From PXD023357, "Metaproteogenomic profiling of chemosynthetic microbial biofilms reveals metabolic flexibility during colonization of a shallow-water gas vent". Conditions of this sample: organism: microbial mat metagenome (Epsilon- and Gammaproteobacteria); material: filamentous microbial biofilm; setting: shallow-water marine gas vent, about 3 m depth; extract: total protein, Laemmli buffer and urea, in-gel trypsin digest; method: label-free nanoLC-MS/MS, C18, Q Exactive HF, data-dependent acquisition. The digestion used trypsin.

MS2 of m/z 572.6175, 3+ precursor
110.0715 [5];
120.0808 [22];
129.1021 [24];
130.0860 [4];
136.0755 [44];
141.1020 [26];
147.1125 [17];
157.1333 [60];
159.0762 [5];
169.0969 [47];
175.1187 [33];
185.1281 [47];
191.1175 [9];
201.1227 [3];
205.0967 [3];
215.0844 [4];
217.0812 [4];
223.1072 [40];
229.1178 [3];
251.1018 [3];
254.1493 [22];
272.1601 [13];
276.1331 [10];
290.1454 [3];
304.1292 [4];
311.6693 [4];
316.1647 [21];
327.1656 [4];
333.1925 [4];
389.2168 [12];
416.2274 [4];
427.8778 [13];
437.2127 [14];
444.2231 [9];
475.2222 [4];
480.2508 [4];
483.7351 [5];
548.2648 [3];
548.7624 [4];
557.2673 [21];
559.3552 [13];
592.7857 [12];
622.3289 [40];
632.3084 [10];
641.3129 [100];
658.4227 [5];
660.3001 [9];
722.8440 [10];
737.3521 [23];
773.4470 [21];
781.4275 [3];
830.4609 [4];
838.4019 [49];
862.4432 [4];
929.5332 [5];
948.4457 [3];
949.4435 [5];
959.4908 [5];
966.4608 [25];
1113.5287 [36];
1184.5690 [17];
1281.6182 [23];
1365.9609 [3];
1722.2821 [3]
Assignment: LASYPAFQTDGKFDR
Confidence: high, 99%
Monoisotopic mass: 1714.8315 Da
Precursor mass error: -0.5 ppm
Share of listed intensity explained: 82%
Bonds covered: 12 of 14
Observed mass: 1714.831 Da
Order not fixed by the main ion series: L1-A2, G11-K12
Fragment annotation:
110.0715 [5] = ?;
120.0808 [22] = immonium F;
129.1021 [24] = ?;
130.0860 [4] = ?;
136.0755 [44] = immonium Y;
141.1020 [26] = int. PA-CO;
147.1125 [17] = ?;
157.1333 [60] = a2+;
159.0762 [5] = int. AS;
169.0969 [47] = int. PA;
175.1187 [33] = y1+;
185.1281 [47] = b2+;
191.1175 [9] = ?;
201.1227 [3] = ?;
205.0967 [3] = ?;
215.0844 [4] = ?;
217.0812 [4] = int. TD;
223.1072 [40] = int. SY-CO;
229.1178 [3] = ?;
251.1018 [3] = int. SY;
254.1493 [22] = b3-H2O+;
272.1601 [13] = b3+;
276.1331 [10] = int. FQ;
290.1454 [3] = y2+;
304.1292 [4] = ?;
311.6693 [4] = y5++;
316.1647 [21] = int. PAF;
327.1656 [4] = ?;
333.1925 [4] = int. GKF;
389.2168 [12] = ?;
416.2274 [4] = ?;
427.8778 [13] = ?;
437.2127 [14] = y3+;
444.2231 [9] = int. PAFQ;
475.2222 [4] = y8-NH3++;
480.2508 [4] = ?;
483.7351 [5] = y8++;
548.2648 [3] = y9-H2O++;
548.7624 [4] = y9-H2O++ isotope;
557.2673 [21] = y9++;
559.3552 [13] = ?;
592.7857 [12] = y10++;
622.3289 [40] = y5+;
632.3084 [10] = y11-H2O++;
641.3129 [100] = y11++;
658.4227 [5] = ?;
660.3001 [9] = int. PAFQTD;
722.8440 [10] = y12++;
737.3521 [23] = y6+;
773.4470 [21] = ?;
781.4275 [3] = ?;
830.4609 [4] = ?;
838.4019 [49] = y7+;
862.4432 [4] = ?;
929.5332 [5] = ?;
948.4457 [3] = y8-H2O+;
949.4435 [5] = y8-NH3+;
959.4908 [5] = ?;
966.4608 [25] = y8+;
1113.5287 [36] = y9+;
1184.5690 [17] = y10+;
1281.6182 [23] = y11+;
1365.9609 [3] = ?;
1722.2821 [3] = ?